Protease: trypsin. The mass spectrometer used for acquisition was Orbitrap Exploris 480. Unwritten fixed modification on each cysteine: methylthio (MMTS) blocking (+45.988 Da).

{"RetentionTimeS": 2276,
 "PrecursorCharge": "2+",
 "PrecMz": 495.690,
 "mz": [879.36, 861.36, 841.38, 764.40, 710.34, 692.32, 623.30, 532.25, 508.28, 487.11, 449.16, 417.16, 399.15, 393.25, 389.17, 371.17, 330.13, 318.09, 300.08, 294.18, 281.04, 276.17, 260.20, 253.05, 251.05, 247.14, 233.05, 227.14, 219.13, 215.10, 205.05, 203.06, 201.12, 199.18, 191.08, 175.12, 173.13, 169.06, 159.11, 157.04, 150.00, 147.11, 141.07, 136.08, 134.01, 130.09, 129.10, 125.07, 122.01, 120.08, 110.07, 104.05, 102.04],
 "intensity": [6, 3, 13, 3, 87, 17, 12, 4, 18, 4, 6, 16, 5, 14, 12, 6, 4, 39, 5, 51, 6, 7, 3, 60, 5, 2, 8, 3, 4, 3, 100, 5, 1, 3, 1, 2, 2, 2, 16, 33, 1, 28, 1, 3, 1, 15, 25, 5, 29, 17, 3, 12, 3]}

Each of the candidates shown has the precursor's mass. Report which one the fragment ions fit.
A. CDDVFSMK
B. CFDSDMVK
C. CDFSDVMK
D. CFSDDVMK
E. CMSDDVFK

It is E, CMSDDVFK.

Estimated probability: 99%
Fragment ions:
- 147.11: y1
- 294.18: y2
- 393.25: y3
- 508.28: y4
- 623.30: y5
- 710.34: y6
- 841.38: y7
- 281.04: b2
- 130.09: y1-NH3
- 276.17: y2-H2O
- 692.32: y6-H2O
- 122.01: a1
- 253.05: a2
- 215.10: int DV
- 247.14: int VF
- 300.08: int SDD-H2O
- 318.09: int SDD
- 330.13: int DDV
- 417.16: int SDDV
- 104.05: imm M
- 120.08: imm F